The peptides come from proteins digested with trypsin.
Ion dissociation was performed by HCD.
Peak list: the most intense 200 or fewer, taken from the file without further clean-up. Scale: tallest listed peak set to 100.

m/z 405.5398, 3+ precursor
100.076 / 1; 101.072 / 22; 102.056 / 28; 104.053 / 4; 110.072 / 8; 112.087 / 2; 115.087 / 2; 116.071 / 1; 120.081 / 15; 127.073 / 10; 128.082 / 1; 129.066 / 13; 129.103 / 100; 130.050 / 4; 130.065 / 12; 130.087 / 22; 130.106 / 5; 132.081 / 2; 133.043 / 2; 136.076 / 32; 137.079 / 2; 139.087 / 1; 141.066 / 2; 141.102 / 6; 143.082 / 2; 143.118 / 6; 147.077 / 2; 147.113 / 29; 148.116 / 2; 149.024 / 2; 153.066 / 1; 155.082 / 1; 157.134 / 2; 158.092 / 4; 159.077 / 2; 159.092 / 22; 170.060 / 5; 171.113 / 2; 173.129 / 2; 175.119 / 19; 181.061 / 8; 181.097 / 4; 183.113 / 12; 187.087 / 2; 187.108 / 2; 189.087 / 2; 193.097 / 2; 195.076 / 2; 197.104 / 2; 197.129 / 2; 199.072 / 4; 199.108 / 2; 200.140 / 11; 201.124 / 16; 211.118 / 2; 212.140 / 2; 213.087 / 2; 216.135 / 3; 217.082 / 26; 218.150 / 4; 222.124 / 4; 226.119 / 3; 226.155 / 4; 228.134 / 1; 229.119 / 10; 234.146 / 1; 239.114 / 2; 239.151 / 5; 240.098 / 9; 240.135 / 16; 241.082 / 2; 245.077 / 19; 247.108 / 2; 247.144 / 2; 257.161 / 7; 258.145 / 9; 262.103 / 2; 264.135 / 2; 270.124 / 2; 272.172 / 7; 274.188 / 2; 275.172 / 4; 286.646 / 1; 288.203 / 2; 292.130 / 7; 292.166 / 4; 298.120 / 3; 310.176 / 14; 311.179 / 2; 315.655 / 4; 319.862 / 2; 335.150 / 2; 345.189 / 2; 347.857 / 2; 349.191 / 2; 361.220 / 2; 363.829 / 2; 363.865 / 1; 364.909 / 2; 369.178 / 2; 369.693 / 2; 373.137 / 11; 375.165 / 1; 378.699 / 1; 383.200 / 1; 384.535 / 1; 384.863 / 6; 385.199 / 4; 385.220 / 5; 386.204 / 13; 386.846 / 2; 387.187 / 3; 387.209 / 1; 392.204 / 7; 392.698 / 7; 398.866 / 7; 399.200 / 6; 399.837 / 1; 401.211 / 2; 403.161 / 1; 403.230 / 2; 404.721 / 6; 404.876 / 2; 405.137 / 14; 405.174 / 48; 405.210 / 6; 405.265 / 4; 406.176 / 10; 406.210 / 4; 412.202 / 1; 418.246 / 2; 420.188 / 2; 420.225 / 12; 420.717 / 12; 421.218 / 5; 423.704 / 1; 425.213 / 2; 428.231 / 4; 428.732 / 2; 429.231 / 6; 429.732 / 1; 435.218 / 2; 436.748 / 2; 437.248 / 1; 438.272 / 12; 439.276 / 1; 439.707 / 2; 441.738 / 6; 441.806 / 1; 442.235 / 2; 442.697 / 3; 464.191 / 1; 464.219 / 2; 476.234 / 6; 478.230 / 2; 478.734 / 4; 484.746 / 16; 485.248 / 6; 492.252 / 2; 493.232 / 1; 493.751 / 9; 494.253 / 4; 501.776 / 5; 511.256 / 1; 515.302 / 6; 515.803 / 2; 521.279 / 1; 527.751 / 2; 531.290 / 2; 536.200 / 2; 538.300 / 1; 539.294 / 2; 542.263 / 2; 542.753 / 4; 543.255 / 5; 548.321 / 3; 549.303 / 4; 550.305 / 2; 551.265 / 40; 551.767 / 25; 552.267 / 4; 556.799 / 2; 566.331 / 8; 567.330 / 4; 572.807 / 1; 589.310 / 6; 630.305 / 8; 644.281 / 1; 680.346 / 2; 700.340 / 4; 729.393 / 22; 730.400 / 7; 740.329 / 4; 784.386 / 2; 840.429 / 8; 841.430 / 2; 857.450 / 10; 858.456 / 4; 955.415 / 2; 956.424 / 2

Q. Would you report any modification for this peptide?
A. Negative.

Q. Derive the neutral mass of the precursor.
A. By the relation M = (m/z − 1.00728) × 3, M is 1213.598 Da.

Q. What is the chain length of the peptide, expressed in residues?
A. 9 residues long.

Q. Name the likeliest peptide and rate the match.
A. LDEQYQKYK
Match probability: 99%

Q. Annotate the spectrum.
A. 101.072 (immonium Q), 102.056 (immonium E), 129.103 (y1-H2O), 130.087 (y1-NH3), 136.076 (immonium Y), 137.079 (immonium Y isotope), 147.077 (y2-NH3++), 147.113 (y1), 148.116 (y1 isotope), 201.124 (a2), 229.119 (b2), 292.166 (y2-H2O), 310.176 (y2), 311.179 (y2 isotope), 373.137 (internal-DEQ), 420.188 (internal-QYQ), 420.225 (internal-YQK), 420.717 (y6-NH3++), 421.218 (y6-NH3++ isotope), 429.231 (y6++), 429.732 (y6++ isotope), 438.272 (y3), 439.276 (y3 isotope), 484.746 (y7-H2O++), 485.248 (y7-H2O++ isotope), 493.751 (y7++), 494.253 (y7++ isotope), 536.200 (internal-DEQY), 542.263 (y8-H2O++), 542.753 (y8-NH3++), 543.255 (y8-NH3++ isotope), 548.321 (y4-H2O), 549.303 (y4-NH3), 550.305 (y4-NH3 isotope), 551.265 (y8++), 551.767 (y8++ isotope), 552.267 (y8++ 2nd isotope), 566.331 (y4), 567.330 (y4 isotope), 729.393 (y5), 730.400 (y5 isotope), 840.429 (y6-NH3), 841.430 (y6-NH3 isotope), 857.450 (y6), 858.456 (y6 isotope)